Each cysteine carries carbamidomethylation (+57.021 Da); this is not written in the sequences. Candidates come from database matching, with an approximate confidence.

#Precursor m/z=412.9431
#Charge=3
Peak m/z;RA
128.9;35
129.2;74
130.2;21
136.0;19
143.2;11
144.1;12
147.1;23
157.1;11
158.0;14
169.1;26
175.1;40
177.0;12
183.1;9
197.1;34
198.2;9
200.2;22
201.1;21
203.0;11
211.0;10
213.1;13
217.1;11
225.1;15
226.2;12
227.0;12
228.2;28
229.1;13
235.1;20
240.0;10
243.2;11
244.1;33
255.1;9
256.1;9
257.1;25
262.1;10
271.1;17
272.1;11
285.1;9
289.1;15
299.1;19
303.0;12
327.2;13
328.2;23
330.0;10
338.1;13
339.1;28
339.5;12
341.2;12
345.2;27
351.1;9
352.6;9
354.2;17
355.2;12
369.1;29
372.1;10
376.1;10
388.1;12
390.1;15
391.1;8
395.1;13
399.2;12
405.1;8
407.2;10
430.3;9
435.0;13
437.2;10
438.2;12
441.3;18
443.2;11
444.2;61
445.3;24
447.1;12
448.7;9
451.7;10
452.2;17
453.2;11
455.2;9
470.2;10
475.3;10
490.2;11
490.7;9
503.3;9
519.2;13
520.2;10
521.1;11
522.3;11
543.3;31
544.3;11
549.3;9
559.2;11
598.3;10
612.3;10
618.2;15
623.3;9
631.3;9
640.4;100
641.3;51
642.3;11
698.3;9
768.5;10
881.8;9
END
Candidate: KLNIKPVVGIR
Match probability: 99%
Elemental formula: C57H105N17O13; Mass error: -0.2 ppm; Backbone bonds with an ion: 7 of 10; Taxon: Trichodesmium erythraeum
Marked peaks:
y1: 175.1
y3: 345.2
y4: 444.2
y5: 543.3
y6: 640.4
y7: 768.5
b5++: 299.1
b9++: 475.3
y1-NH3: 158.0
y2-NH3: 271.1
b2-NH3: 225.1
b4-NH3: 452.2
a3 or y3-NH3: 328.2
y8++ or a4: 441.3
y4 13C: 445.3
y5 13C: 544.3
y6 13C: 641.3

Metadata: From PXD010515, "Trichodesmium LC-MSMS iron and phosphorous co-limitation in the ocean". Sample organism: Trichodesmium erythraeum IMS101. The sample: strain: IMS101. Proteins were proteolysed with trypsin. Data were collected on Orbitrap Fusion. Low-resolution MS/MS; allow 0.5 m/z on fragment masses.